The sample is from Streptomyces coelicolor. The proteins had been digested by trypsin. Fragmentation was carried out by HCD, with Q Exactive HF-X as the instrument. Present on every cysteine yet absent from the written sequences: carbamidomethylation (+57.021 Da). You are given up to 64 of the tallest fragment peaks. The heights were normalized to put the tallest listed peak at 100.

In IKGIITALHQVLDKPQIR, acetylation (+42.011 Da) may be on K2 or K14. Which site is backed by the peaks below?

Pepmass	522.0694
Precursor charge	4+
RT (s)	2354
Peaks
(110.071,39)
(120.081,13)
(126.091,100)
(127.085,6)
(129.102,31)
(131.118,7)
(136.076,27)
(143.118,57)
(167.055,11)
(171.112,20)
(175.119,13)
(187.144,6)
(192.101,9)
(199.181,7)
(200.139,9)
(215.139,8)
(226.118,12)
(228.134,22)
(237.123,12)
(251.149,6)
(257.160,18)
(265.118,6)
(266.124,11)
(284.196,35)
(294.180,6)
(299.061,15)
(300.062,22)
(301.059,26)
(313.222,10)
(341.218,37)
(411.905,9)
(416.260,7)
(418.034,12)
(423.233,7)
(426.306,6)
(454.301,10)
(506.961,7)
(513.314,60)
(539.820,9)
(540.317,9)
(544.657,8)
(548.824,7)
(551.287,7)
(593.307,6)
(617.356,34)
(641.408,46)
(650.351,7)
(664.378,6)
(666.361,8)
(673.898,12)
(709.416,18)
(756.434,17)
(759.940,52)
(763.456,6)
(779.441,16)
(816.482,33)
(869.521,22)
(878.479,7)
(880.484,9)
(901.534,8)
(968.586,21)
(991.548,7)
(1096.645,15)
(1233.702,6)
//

K2 is the modified position, so the peptide reads IK[Acetyl]GIITALHQVLDKPQIR. b3 at 341.218, y5 at 641.408 and y13 2+ at 759.940: consistent with K2, not with K14.

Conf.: secure
Annotated peaks:
y1 +R 175.119
y3 +QI 416.260
y4 +P 513.314
y4 2+ 257.160
y5 +K 641.408
y6 +D 756.434
y7 +L 869.521
y8 +V 968.586
y9 +Q 1096.645
y9 2+ 548.824
y10 +H 1233.702
y10 2+ 617.356
y10 3+ 411.905
y11 2+ +L 673.898
y12 2+ +A 709.416
y13 2+ +T 759.940
y13 3+ 506.961
y14 2+ +I 816.482
y14 3+ 544.657
y16 2+ +GI 901.534
b2 +IK[Acetyl] 284.196
b3 +G 341.218
b3 2+ 171.112
b4 +I 454.301
y9-H2O 2+ 539.820
y9-NH3 2+ 540.317
a3 313.222
a4 426.306
internal IT-CO 187.144
internal K[Acetyl]G-CO 200.139
internal IT 215.139
internal PQ 226.118
internal K[Acetyl]G 228.134
internal LH 251.149
internal HQ 266.124
internal TALH 423.233
imm. H 110.071
imm. K(ac)-NH3 126.091
imm. K(ac) 143.118